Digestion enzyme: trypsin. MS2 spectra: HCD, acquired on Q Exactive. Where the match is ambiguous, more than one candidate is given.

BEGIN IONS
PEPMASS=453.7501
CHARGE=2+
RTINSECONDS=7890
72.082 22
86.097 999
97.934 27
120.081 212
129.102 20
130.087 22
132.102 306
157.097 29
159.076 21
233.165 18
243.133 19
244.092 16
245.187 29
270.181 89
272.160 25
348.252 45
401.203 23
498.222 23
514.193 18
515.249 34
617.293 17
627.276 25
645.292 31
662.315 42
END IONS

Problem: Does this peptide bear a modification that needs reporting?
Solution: No, none.

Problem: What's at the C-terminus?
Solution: That is leucine or isoleucine (L/I).

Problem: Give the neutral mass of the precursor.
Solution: 905.486 Da, found by subtracting 1.00728 from the m/z and multiplying the difference by 2.

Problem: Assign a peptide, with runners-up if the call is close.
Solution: TGLENFLL, 99%

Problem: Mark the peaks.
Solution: 132.102 = y1, 245.187 = y2, 159.076 = b2, 272.160 = b3, 401.203 = b4, 515.249 = b5, 662.315 = b6, 498.222 = b5-NH3, 645.292 = b6-NH3, 243.133 = internal LE, 244.092 = internal EN, 86.097 = L/I immonium, 120.081 = F immonium

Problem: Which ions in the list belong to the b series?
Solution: b2, b3, b4, b5 and b6.

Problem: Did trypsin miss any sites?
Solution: None present.

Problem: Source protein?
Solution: PX domain-containing protein (NEMVEDRAFT_v1g246794, A7SQP0), residues 122 to 129.

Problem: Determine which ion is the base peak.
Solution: At m/z 86.097: L/I immonium, corresponding to the immonium ion of leucine or isoleucine.